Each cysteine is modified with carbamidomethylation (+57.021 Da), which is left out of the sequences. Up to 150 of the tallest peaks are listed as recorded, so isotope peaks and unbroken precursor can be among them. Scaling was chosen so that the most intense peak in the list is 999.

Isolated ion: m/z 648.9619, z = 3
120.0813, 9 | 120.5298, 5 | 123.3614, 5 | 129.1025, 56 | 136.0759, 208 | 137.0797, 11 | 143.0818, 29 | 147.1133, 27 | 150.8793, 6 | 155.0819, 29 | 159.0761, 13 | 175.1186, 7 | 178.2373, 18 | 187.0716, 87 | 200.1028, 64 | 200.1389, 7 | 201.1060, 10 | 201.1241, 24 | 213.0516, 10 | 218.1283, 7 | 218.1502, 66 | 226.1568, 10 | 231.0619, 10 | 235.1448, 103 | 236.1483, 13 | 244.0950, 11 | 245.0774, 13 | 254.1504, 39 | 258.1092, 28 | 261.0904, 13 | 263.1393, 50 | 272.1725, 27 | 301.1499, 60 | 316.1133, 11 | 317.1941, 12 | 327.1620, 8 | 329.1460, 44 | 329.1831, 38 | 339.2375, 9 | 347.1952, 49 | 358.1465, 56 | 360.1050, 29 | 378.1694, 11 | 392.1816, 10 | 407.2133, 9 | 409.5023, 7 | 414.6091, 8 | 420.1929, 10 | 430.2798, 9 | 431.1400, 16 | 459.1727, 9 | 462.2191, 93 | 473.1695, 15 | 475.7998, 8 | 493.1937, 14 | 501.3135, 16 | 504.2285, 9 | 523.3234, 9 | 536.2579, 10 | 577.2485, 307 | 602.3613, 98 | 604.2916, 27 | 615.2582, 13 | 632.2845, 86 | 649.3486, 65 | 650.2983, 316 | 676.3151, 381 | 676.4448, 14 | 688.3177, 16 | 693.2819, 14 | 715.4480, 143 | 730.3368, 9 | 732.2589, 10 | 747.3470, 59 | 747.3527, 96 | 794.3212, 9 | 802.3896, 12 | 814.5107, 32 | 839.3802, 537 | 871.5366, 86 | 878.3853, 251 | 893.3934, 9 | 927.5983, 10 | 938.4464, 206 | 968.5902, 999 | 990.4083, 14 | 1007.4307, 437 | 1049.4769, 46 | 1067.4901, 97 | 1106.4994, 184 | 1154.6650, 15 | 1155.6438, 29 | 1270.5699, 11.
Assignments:
147.1133	y1 +K
218.1502	y2 +A
347.1952	y3 +E
462.2191	y4 +D
577.2485	y5 +D
676.3151	y6 +V
839.3802	y7 +Y
420.1929	y7²⁺
938.4464	y8 +V
1067.4901	y9 +E
407.2133	b3 +KFM
747.3470	b6 +QDP
878.3853	b7 +M
1007.4307	b8 +E
1106.4994	b9 +V
129.1025	y1-H2O
200.1389	y2-H2O
201.1241	y2-NH3
329.1831	y3-H2O
1049.4769	y9-H2O
632.2845	b5-H2O
990.4083	b8-NH3
231.0619	internal DD
235.1448	internal VY-CO
244.0950	internal QD
245.0774	internal DE
261.0904	internal ME
263.1393	internal VY
316.1133	internal DEA
360.1050	internal DDE
378.1694	internal YVD
392.1816	internal EVY
431.1400	internal DDEA
459.1727	internal VDDE
473.1695	internal DPME
493.1937	internal YVDD
120.0813	immonium F
136.0759	immonium Y
137.0797	immonium Y+i
236.1483	internal VY-CO+i
Possible sequences: {"KFMQDPMEVYVDDEAK": "very strong, 99%"}
Mods: none; Chemical formula: C85H129N19O29S2; Calculated monoisotopic mass: 1943.8645 Da; Bonds covered: 11 of 15; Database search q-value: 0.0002; From protein: RNA helicase (LOC118274820, A0A2H1VKS8); Protein positions: 239-254; Taxon: Spodoptera frugiperda

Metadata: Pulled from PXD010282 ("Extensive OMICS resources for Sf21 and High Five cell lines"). Organisms in this study: Spodoptera frugiperda and Trichoplusia ni. Sample details: strain: High Five; material: cells; extract: tryptic peptides, high pH reversed-phase prefractionated; method: MaxQuant Andromeda peak list, HCD FTMS. The proteins underwent trypsin digestion. Fragment m/z values are singly charged equivalents where a charge could be assigned, and as recorded otherwise.